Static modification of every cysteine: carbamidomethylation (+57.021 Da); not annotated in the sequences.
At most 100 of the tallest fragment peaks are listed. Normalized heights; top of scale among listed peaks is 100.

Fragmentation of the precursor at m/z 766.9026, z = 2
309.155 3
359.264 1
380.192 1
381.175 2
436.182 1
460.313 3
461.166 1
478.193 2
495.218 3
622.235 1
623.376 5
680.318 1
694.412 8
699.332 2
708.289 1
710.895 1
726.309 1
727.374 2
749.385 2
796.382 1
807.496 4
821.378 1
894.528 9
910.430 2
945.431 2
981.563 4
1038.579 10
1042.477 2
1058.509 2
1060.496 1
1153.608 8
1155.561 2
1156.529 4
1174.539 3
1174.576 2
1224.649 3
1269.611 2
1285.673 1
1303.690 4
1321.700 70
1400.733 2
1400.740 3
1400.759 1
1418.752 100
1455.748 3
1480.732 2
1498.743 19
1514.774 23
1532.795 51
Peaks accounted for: b3 = 309.155 | y3 = 359.264 | b4 = 380.192 | internal PPAD = 381.175 | y4 = 460.313 | b5-NH3 = 478.193 | b5 = 495.218 | y5 = 623.376 | y6 = 694.412 | b8-H2O = 708.289 | b8 = 726.309 | y7 = 807.496 | b9-H2O = 821.378 | y8 = 894.528 | b10 = 910.430 | y9 = 981.563 | y10 = 1038.579 | y11 = 1153.608 | b12-H2O = 1156.529 | b12 = 1174.539 | y12 = 1224.649 | b13-H2O = 1269.611 | y13-H2O = 1303.690 | y13 = 1321.700 | y14-H2O = 1400.740 | y14 = 1418.752 | parent = 1532.795
Putative peptide: NPPADGSSIAYTLVK 99%
Mods: none
Elemental formula: C68H109N17O23
Calculated monoisotopic mass: 1531.7882 Da
Error: +1.6 ppm
Bonds covered: 12 of 14
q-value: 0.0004
Cleavage: one end was not made by the enzyme

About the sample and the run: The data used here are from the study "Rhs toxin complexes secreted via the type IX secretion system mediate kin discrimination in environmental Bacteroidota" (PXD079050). The sample comes from Chryseobacterium nematophagum. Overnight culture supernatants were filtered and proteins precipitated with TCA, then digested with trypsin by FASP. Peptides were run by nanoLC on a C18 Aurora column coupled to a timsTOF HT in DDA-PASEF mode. Conditions of this sample: material: culture supernatant (secreted proteins); genotype: wild type; time: overnight culture; extract: TCA precipitation. Protein cleavage by trypsin. Instrument of acquisition: timsTOF HT.